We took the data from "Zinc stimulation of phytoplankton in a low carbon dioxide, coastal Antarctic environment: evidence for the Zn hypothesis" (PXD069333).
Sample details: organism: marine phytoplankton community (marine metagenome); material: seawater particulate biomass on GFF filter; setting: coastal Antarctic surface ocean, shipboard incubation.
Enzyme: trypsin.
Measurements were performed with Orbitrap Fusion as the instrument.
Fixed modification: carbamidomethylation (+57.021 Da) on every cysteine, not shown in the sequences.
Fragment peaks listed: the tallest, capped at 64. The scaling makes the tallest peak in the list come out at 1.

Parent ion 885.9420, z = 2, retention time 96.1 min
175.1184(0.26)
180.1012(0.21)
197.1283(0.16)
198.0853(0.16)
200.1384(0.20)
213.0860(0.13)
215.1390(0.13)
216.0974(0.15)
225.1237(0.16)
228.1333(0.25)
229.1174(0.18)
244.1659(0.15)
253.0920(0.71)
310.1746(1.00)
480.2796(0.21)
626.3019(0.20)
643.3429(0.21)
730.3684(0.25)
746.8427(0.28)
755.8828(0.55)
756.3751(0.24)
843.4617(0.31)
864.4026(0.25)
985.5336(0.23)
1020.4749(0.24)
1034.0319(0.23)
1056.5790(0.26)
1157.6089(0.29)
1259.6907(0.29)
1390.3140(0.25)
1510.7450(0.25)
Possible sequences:
  LM[+15.9949]HDTTAAALSYGIYK [almost certain, 99%]
Chemical formula: C79H123N19O25S | Monoisotopic mass: 1769.8658 Da | Mass error: +2.0 ppm | Backbone bonds with an ion: 9 of 15 | Stretches of unproven order: L1-M2, H3-T5, G13-I14, Y15-K16
Labelled peaks: b(2)-CH4SO (197.1283) | int(HD) (253.0920) | y(2) (310.1746) | y(4) (480.2796) | y(5) (643.3429) | y(6) (730.3684) | y(14)(2+) (755.8828) | y(7) (843.4617) | y(9) (985.5336) | y(10) (1056.5790) | y(11) (1157.6089) | y(14) (1510.7450)